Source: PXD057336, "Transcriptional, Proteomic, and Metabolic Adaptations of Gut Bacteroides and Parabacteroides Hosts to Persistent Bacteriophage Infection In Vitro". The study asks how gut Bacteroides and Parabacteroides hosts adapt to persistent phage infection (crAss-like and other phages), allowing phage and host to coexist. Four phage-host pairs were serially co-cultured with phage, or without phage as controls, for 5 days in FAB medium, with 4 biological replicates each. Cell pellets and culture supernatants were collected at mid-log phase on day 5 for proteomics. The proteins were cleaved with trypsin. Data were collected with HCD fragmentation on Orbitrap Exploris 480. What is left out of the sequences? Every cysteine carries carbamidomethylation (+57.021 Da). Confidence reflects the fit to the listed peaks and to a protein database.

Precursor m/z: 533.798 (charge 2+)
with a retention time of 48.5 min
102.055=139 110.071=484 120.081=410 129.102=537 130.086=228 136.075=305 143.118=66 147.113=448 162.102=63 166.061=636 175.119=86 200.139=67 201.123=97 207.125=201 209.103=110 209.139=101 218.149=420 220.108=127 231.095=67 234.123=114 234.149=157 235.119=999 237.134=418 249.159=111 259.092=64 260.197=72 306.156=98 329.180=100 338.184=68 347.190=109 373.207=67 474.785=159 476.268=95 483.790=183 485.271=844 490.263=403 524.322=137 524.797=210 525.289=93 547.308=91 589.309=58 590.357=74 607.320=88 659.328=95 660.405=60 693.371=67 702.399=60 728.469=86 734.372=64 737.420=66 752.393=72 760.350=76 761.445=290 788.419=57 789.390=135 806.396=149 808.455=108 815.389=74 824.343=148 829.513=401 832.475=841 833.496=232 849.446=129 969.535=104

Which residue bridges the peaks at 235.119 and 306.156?
It works out to 71.037, which fits alanine (A) (residue mass 71.037).

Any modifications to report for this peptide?
No, there is none to report.

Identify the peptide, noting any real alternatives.
#1 PHATLSIEAK: 99%

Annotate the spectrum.
102.055 imm E | 110.071 imm H | 129.102 y1-H2O | 130.086 y1-NH3 | 147.113 y1 | 200.139 y2-H2O | 201.123 y2-NH3 | 207.125 a2 | 209.103 HA internal | 218.149 y2 | 235.119 b2 | 306.156 b3 | 329.180 y3-H2O | 347.190 y3 | 373.207 ATLS internal | 476.268 y9-H2O(2+) | 485.271 y9(2+) | 524.797 prec-H2O(2+) | 525.289 prec-NH3(2+) | 547.308 y5 | 589.309 b6-H2O | 607.320 b6 | 702.399 b7-H2O | 761.445 y7 | 832.475 y8 | 849.446 b8 | 969.535 y9

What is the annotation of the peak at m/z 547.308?
For m/z 547.308, the assignment is y5: the last 5 residues (SIEAK), charge 1+.